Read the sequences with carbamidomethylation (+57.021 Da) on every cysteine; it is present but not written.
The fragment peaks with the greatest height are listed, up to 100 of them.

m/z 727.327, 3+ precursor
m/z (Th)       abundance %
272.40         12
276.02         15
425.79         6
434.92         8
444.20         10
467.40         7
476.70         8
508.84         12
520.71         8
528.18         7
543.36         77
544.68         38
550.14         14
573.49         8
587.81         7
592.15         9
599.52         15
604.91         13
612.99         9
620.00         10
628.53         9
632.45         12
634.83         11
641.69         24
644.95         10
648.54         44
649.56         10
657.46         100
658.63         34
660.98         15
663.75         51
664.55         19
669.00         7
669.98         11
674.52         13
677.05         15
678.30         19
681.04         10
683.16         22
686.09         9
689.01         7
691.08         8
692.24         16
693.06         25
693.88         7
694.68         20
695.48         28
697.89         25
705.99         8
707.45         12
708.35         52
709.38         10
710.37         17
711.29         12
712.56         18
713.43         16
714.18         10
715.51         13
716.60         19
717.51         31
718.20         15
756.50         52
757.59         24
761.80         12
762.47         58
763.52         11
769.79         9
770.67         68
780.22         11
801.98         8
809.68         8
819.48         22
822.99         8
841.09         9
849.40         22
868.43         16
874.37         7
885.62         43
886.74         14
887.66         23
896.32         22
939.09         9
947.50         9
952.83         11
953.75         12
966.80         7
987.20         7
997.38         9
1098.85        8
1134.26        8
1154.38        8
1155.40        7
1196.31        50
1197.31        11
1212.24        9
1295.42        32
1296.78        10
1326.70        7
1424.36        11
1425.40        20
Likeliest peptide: LEQLS[+79.9663]EGEDDVEVNPGLTR
Assignment confidence: probable, 90%
Next best: n/a
Theoretical neutral mass: 2178.9682 Da
Intensity explained: 37%
Backbone bonds with an ion: 7 of 18
Residues the ladder does not order: L1-E6, G7-D10, P15-L17, T18-R19
Assigned peaks: 272.40 y5^2+, 276.02 y2, 467.40 b4-17, 543.36 y5, 550.14 b10-98^2+ or y10^2+, 648.54 b11^2+, 657.46 y6, 658.63 y6 isotope, 756.50 y7, 757.59 y7 isotope, 762.47 b13^2+, 770.67 b14-98^2+, 780.22 b6, 885.62 y8, 886.74 y8 isotope, 1196.31 b10, 1197.31 b10 isotope, 1295.42 b11

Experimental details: The material is from Arabidopsis thaliana. Recorded for this sample: strain: Columbia-0; genotype: wild type; time: 10 d growth, 5 min treatment; medium: modified Murashige and Skoog liquid medium with 1% sucrose; extract: soluble fraction, phosphopeptides enriched by TiO2; fraction: SCX fraction 4. The instrument in this experiment was LTQ Orbitrap. Fragment masses are of low resolution, good to about 0.5 m/z.